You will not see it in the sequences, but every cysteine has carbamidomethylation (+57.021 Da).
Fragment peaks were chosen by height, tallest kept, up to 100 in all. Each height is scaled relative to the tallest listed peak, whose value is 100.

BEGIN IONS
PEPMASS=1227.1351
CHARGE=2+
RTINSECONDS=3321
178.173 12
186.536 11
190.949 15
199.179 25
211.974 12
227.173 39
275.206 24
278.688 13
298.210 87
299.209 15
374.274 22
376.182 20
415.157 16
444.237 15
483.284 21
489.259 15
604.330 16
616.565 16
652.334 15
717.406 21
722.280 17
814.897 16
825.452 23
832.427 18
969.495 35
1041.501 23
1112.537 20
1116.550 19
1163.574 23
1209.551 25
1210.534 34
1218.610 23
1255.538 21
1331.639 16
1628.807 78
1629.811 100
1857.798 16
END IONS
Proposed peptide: LIAINANDPEASKFHDIDDVKK, probability 0.90
Modifications: none | Elemental formula: C108H173N29O36 | Monoisotopic mass: 2452.2598 Da | Bonds covered: 10 of 21 | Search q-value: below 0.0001 | From protein: Inorganic pyrophosphatase 2, mitochondrial (PPA2, Q9H2U2) | Residues: 204-225
Labelled peaks:
199.179  a2
227.173  b2
275.206  y2
298.210  b3
374.274  y3
415.157  int. NAND
604.330  y5
717.406  y6
814.897  y14++
825.452  b8
832.427  y7
969.495  y8
1116.550  y9
1218.610  parent-NH3++
1628.807  y14
1629.811  y14 isotope

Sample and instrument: organism=Homo sapiens. Sample conditions: material: retinal pigment epithelium, organelle-enriched fraction; clinical group: no AMD (Minnesota Grading System stage 1). Enzymatic digestion was performed using trypsin. Instrument | Orbitrap Fusion Lumos.